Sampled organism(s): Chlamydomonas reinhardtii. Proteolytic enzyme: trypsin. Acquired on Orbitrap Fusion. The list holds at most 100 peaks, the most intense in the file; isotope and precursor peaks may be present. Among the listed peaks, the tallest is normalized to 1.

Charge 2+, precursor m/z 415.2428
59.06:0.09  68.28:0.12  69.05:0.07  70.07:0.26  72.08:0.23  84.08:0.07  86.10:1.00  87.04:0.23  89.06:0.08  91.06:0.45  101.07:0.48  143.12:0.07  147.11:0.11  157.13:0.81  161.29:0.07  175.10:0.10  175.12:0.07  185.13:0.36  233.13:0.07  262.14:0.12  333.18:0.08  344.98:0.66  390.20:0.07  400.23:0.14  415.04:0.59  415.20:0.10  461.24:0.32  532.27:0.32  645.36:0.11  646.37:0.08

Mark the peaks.
mz,ion
84.08,imm K-17
86.10,imm L/I
147.11,y(1)
157.13,a(2)
185.13,b(2)
262.14,y(2)
333.18,y(3)
390.20,y(4)
461.24,y(5)
532.27,y(6)
645.36,y(7)
646.37,y(7) 13C

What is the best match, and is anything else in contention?
ALLAAGADK
Assignment confidence: 0.99
Lower-ranked matches: -

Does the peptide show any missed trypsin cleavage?
None were missed.